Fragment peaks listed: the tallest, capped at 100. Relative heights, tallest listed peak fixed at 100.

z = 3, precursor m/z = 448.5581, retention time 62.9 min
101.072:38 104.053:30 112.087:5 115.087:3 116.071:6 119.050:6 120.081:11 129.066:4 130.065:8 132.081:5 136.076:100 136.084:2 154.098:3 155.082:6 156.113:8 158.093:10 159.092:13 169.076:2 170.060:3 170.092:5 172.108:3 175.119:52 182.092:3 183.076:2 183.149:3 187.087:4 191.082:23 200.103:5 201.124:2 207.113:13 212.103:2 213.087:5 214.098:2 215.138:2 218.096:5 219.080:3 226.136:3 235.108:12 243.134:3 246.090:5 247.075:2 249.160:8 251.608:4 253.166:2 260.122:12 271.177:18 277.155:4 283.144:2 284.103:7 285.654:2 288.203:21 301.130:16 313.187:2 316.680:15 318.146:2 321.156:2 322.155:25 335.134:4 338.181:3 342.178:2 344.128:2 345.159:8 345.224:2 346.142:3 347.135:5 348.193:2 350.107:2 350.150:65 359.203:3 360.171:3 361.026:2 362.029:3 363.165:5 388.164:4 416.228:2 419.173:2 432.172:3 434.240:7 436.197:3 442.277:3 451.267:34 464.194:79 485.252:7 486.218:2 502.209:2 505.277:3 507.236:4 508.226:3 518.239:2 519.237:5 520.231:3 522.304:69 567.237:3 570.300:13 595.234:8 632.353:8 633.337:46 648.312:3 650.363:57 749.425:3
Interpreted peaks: y1 +R 175.119; y2 +L 288.203; y3 +Y 451.267; y3++ 226.136; y4 +A 522.304; y5 +Q 650.363; y6 +V 749.425; b2 +YW 350.150; b3 +N 464.194; b4 +M 595.234; y1-NH3 158.093; y2-NH3 271.177; y3-NH3 434.240; y4-NH3 505.277; y5-NH3 633.337; a2 322.155; a3 436.197; a4 567.237; QA-CO internal 172.108; QA internal 200.103; AY-CO internal 207.113; NM-CO internal 218.096; AY internal 235.108; NM internal 246.090; YL-CO internal 249.160; YL internal 277.155; WN internal 301.130; NMV internal 345.159; AYL internal 348.193; QAY internal 363.165; WNM internal 432.172; immonium Q 101.072; immonium M 104.053; immonium R-NH3 112.087; immonium Y 136.076; immonium W 159.092
Likeliest peptide: YWNMVQAYLR [almost certain]
Modifications: none
Formula: C63H90N16O15S
Monoisotopic mass: 1342.6492 Da
Explained intensity: 74%
Cleavages seen: 8 of 9
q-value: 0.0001

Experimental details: Protease: trypsin. Fragmentation was carried out by HCD.